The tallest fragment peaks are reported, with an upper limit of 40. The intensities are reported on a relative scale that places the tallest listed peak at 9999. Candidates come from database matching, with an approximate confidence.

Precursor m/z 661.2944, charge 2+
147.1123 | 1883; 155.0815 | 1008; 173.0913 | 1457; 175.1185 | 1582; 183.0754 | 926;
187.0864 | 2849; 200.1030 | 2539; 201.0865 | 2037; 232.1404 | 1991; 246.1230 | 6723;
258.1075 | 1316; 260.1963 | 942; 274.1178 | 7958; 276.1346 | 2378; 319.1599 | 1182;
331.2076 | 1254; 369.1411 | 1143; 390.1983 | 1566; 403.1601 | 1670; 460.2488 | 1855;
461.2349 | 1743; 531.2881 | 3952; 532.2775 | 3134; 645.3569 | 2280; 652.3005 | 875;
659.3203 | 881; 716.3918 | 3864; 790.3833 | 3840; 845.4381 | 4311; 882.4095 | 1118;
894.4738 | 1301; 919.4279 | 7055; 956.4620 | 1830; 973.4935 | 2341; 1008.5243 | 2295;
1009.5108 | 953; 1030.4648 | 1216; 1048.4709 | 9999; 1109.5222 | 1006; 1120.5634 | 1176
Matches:
#1 SWEEQMAEVGR | 99%
PTMs: none
Calculated monoisotopic mass: 1320.5769 Da
Precursor error: -2.0 ppm
Matched intensity: 51%
Backbone bonds with an ion: 8 of 10
Order taken from the database: S1-W2, Q5-M6
Interpreted peaks: 175.1185 (y1) | 232.1404 (y2) | 246.1230 (a2) | 258.1075 (int EQ) | 274.1178 (b2) | 331.2076 (y3) | 403.1601 (b3) | 460.2488 (y4) | 531.2881 (y5) | 790.3833 (y7) | 919.4279 (y8) | 1030.4648 (y9-18) | 1048.4709 (y9)
Probable co-eluting peptide: EAFQEALAAAGDK (2+, m/z 660.82): 147.1123 (y1) | 201.0865 (b2) | 319.1599 (y3) | 390.1983 (y4) | 461.2349 (y5) | 645.3569 (y7) | 716.3918 (y8) | 845.4381 (y9) | 973.4935 (y10) | 1120.5634 (y11)

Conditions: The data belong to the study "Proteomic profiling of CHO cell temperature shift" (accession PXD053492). The sample derives from Cricetulus griseus. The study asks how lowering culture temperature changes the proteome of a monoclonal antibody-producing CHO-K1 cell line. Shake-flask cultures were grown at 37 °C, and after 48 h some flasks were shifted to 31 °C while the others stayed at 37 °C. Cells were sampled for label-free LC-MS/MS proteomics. Sample details: strain: CHO-K1 (monoclonal antibody producing); material: cells; medium: SFM-II; treatment: temperature shift to 31 °C. Proteolytic enzyme: trypsin. Which instrument and fragmentation? Orbitrap Eclipse and HCD.